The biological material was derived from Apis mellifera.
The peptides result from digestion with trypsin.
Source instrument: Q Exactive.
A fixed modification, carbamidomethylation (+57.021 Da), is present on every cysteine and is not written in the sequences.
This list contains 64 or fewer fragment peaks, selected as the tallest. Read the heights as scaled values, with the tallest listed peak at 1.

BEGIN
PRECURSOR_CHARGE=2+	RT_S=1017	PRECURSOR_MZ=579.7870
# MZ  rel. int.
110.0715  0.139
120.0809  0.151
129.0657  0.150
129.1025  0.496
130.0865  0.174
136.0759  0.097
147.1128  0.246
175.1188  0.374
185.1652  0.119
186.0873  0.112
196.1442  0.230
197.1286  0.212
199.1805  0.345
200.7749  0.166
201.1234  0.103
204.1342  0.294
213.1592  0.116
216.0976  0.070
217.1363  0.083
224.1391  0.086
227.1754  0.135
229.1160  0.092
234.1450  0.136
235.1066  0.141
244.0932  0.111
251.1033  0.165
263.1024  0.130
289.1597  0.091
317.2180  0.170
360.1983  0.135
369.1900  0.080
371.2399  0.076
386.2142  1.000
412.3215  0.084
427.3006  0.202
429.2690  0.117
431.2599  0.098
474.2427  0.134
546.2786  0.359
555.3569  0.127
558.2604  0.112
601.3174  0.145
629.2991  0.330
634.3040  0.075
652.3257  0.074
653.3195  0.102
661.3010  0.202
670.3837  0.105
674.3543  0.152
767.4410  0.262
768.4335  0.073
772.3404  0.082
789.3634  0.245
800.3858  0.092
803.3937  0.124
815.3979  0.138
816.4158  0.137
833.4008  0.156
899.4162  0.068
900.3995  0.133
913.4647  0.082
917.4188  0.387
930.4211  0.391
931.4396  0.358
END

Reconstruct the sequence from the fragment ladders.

Neutral precursor mass: 1157.559 Da, from m/z 579.7870 at charge 2+.

We read the y series from the C-terminus, starting from water plus a proton (19.018):
y1 175.1188: +156.1010 = R
y2 289.1597: +114.0409 = N
y3 360.1983: +71.0386 = A
y4 546.2786: +186.0803 = W
y5 661.3010: +115.0224 = D
y6 789.3634: +128.0624 = Q
y7 917.4188: +128.0554 = Q
Final y -> MH+: 241.15 = maybe L/I + Q; order not shown

Reading, N- to C-terminus: [241.15 Da]QQDWANR (unresolved stretches are given as masses).

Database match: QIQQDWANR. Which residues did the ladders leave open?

QI accounts for the 241.15 gap (calc. 241.143).
Peptide mass: 1157.558 Da (calculated).

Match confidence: 99%
Matched peaks: y(1) = 175.1188, b(2)-18 = 224.1391, y(2) = 289.1597, y(3) = 360.1983, y(4) = 546.2786, y(5) = 661.3010, y(6)-17 = 772.3404, y(6) = 789.3634, y(7)-18 = 899.4162, y(7)-17 = 900.3995, y(7) = 917.4188
Another precursor seems to contribute: ILDSVAGDPNR, charge 2, m/z 578.80; its peaks: b(2) = 227.1754, y(3) = 386.2142, y(5) = 558.2604, y(6) = 629.2991, y(8) = 815.3979, y(9) = 930.4211